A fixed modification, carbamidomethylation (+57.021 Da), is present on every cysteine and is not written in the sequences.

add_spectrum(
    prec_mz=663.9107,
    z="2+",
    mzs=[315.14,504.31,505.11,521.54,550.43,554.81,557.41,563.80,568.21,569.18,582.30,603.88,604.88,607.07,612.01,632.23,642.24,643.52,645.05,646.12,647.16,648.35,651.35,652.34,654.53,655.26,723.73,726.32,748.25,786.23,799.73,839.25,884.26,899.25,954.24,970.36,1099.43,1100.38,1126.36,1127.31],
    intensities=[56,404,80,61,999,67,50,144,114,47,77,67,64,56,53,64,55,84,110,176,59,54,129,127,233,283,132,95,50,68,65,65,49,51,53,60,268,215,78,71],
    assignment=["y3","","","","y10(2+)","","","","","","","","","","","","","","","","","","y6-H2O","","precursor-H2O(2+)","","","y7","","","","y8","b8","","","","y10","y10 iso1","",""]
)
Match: NLPYIGLLKPAK
Probability: 0.99
Intensity explained: 42%
Bond coverage: 5 of 11
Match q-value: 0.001
Measured neutral mass: 1325.807 Da

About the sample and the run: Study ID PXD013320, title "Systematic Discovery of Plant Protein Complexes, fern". Origin (species): Ceratopteris richardii. Conditions of this sample: run type: fraction series; material: frond extract; extract: native extract, size exclusion chromatography. The protein sample was treated with trypsin for digestion. Run on Orbitrap Fusion. Low-resolution MS/MS; allow 0.5 m/z on fragment masses.